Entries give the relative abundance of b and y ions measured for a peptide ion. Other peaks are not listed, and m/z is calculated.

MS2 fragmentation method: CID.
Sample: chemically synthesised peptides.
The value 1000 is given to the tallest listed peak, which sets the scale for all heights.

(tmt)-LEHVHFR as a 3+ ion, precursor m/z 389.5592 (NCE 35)
  {175.119, 200} (y1)
  {230.127, 430} (y3²⁺)
  {279.661, 360} (y4²⁺)
  {305.182, 820} (b3²⁺)
  {322.187, 270} (y2)
  {343.254, 50} (b1)
  {348.190, 130} (y5²⁺)
  {354.716, 180} (b4²⁺)
  {412.712, 20} (y6²⁺)
  {423.245, 120} (b5²⁺)
  {459.246, 1000} (y3)
  {472.297, 420} (b2)
  {496.779, 90} (b6²⁺)
  {558.315, 240} (y4)
  {609.356, 640} (b3)
  {695.374, 10} (y5)
  {708.424, 130} (b4)

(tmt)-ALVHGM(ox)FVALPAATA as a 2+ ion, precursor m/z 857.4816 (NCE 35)
  {301.207, 20} (b1)
  {414.291, 30} (b2)
  {430.230, 340} (y5)
  {501.276, 80} (b7²⁺)
  {513.360, 60} (b3)
  {543.314, 80} (y6)
  {550.810, 200} (b8²⁺)
  {586.328, 860} (b9²⁺)
  {601.305, 20} (y12²⁺)
  {614.351, 30} (y7)
  {642.870, 990} (b10²⁺)
  {650.419, 80} (b4)
  {691.397, 90} (b11²⁺)
  {707.440, 40} (b5)
  {713.419, 100} (y8)
  {726.915, 310} (b12²⁺)
  {762.434, 450} (b13²⁺)
  {812.958, 490} (b14²⁺)
  {1001.544, 40} (b7)
  {1064.544, 10} (y11)
  {1100.612, 170} (b8)
  {1171.650, 210} (b9)
  {1201.603, 20} (y12)
  {1284.734, 1000} (b10)
  {1413.756, 10} (y14)

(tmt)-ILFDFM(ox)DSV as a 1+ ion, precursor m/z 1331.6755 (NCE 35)
  {456.338, 120} (b2)
  {603.407, 170} (b3)
  {718.434, 1000} (b4)
  {729.276, 10} (y6)
  {865.502, 330} (b5)
  {989.428, 70} (y8)
  {1012.538, 160} (b6)
  {1127.564, 970} (b7)
  {1214.596, 320} (b8)

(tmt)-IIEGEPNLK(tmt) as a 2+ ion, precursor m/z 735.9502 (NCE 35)
  {343.254, 310} (b1)
  {376.276, 210} (y1)
  {456.338, 210} (b2)
  {489.360, 70} (y2)
  {585.381, 420} (b3)
  {603.403, 30} (y3)
  {642.402, 120} (b4)
  {700.456, 1000} (y4)
  {771.445, 770} (b5)
  {829.498, 40} (y5)
  {868.498, 20} (b6)
  {886.520, 440} (y6)
  {982.541, 70} (b7)
  {1015.562, 280} (y7)
  {1095.625, 130} (b8)
  {1128.646, 500} (y8)

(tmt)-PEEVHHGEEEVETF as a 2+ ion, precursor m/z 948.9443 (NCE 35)
  {456.266, 50} (b2)
  {508.262, 30} (b7²⁺)
  {572.783, 110} (b8²⁺)
  {585.308, 140} (b3)
  {637.304, 210} (b9²⁺)
  {656.794, 30} (y11²⁺)
  {684.377, 160} (b4)
  {701.825, 790} (b10²⁺)
  {751.360, 630} (b11²⁺)
  {815.881, 1000} (b12²⁺)
  {821.435, 360} (b5)
  {866.405, 300} (b13²⁺)
  {882.373, 10} (y7)
  {958.494, 110} (b6)
  {1015.516, 30} (b7)
  {1076.453, 130} (y9)
  {1144.558, 70} (b8)
  {1213.512, 50} (y10)
  {1273.601, 40} (b9)
  {1312.580, 30} (y11)
  {1402.644, 30} (b10)
  {1441.623, 20} (y12)
  {1501.712, 10} (b11)

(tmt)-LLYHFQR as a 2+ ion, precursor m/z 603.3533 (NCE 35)
  {175.119, 100} (y1)
  {303.178, 50} (y2)
  {343.254, 560} (b1)
  {375.688, 60} (y5²⁺)
  {378.734, 490} (b4²⁺)
  {432.230, 20} (y6²⁺)
  {450.246, 160} (y3)
  {452.268, 200} (b5²⁺)
  {456.338, 580} (b2)
  {516.297, 600} (b6²⁺)
  {587.305, 340} (y4)
  {619.402, 610} (b3)
  {750.368, 630} (y5)
  {756.461, 640} (b4)
  {863.452, 1000} (y6)
  {903.529, 360} (b5)
  {1031.588, 480} (b6)

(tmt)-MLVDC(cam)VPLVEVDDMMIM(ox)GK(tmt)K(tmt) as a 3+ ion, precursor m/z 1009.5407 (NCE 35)
  {376.276, 222} (y1)
  {474.295, 222} (b2)
  {573.363, 222} (b3)
  {656.881, 333} (y7²⁺)
  {688.390, 666} (b4)
  {714.395, 222} (y8²⁺)
  {790.555, 333} (y3)
  {821.443, 222} (y10²⁺)
  {848.421, 333} (b5)
  {935.498, 222} (y12²⁺)
  {937.591, 222} (y4)
  {947.489, 1000} (b6)
  {992.040, 222} (y13²⁺)
  {1040.567, 555} (y14²⁺)
  {1157.626, 111} (b8)
  {1170.116, 444} (y16²⁺)
  {1227.630, 222} (y17²⁺)
  {1256.694, 222} (b9)
  {1277.164, 111} (y18²⁺)
  {1326.173, 111} (b19²⁺)
  {1333.706, 222} (y19²⁺)
  {1714.859, 111} (b13)

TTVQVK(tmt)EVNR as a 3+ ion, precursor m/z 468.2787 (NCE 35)
  {175.119, 120} (y1)
  {203.103, 70} (b2)
  {289.162, 110} (y2)
  {302.171, 20} (b3)
  {388.230, 120} (y3)
  {430.230, 100} (b4)
  {437.769, 360} (y5²⁺)
  {443.782, 170} (b6²⁺)
  {487.303, 390} (y6²⁺)
  {508.303, 110} (b7²⁺)
  {517.273, 280} (y4)
  {529.298, 80} (b5)
  {551.333, 720} (y7²⁺)
  {557.837, 130} (b8²⁺)
  {600.867, 1000} (y8²⁺)
  {614.859, 140} (b9²⁺)
  {651.391, 50} (y9²⁺)

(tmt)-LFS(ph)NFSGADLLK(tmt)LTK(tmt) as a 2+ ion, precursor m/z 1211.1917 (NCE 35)
  {343.254, 50} (b1)
  {376.276, 150} (y1)
  {477.323, 170} (y2)
  {490.323, 190} (b2)
  {590.407, 210} (y3)
  {657.321, 20} (b3)
  {680.452, 10} (y8²⁺)
  {708.963, 20} (y9²⁺)
  {752.479, 30} (y10²⁺)
  {771.364, 40} (b4)
  {826.013, 30} (y11²⁺)
  {916.492, 30} (b12²⁺)
  {918.432, 240} (b5)
  {947.665, 290} (y4)
  {966.534, 130} (y13²⁺)
  {973.034, 30} (b13²⁺)
  {1005.464, 60} (b6)
  {1023.557, 90} (b14²⁺)
  {1040.068, 110} (y14²⁺)
  {1060.749, 160} (y5)
  {1062.486, 100} (b7)
  {1133.523, 210} (b8)
  {1173.833, 1000} (y6)
  {1248.550, 220} (b9)
  {1288.860, 140} (y7)
  {1359.898, 70} (y8)
  {1361.634, 70} (b10)
  {1416.919, 150} (y9)
  {1474.718, 50} (b11)
  {1503.951, 160} (y10)
  {1651.019, 50} (y11)
  {1765.062, 70} (y12)
  {1831.976, 30} (b12)
  {1932.061, 40} (y13)

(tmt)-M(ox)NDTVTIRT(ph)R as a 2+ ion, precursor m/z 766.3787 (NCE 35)
  {356.133, 30} (y2)
  {363.687, 10} (y5²⁺)
  {377.206, 60} (b1)
  {463.745, 20} (y7²⁺)
  {491.249, 90} (b2)
  {512.234, 50} (y3)
  {521.258, 20} (y8²⁺)
  {578.280, 30} (y9²⁺)
  {588.816, 40} (b8²⁺)
  {606.275, 940} (b3)
  {625.318, 80} (y4)
  {679.323, 70} (b9²⁺)
  {707.323, 120} (b4)
  {726.366, 540} (y5)
  {806.392, 80} (b5)
  {825.434, 60} (y6)
  {907.439, 30} (b6)
  {926.482, 1000} (y7)
  {1020.523, 80} (b7)
  {1041.509, 40} (y8)
  {1155.552, 40} (y9)
  {1176.624, 50} (b8)
  {1357.638, 30} (b9)

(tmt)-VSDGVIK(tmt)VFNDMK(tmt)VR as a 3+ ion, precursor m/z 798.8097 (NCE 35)
  {316.226, 10} (y3²⁺)
  {329.239, 70} (b1)
  {381.747, 140} (y4²⁺)
  {416.271, 30} (b2)
  {496.281, 20} (y6²⁺)
  {531.298, 390} (b3)
  {569.816, 20} (y7²⁺)
  {579.368, 190} (b7²⁺)
  {588.319, 30} (b4)
  {619.350, 30} (y8²⁺)
  {628.903, 100} (b8²⁺)
  {631.445, 40} (y3)
  {687.387, 90} (b5)
  {702.437, 80} (b9²⁺)
  {759.458, 130} (b10²⁺)
  {762.486, 410} (y4)
  {800.472, 10} (b6)
  {816.972, 430} (b11²⁺)
  {854.521, 150} (y10²⁺)
  {877.513, 40} (y5)
  {882.492, 10} (b12²⁺)
  {904.055, 30} (y11²⁺)
  {932.566, 1000} (y12²⁺)
  {990.079, 60} (y13²⁺)
  {991.556, 60} (y6)
  {1033.595, 390} (y14²⁺)
  {1061.121, 60} (b13²⁺)
  {1110.655, 270} (b14²⁺)
  {1138.624, 90} (y7)
  {1157.729, 30} (b7)
  {1237.693, 60} (y8)
  {1256.798, 10} (b8)
  {1632.936, 50} (b11)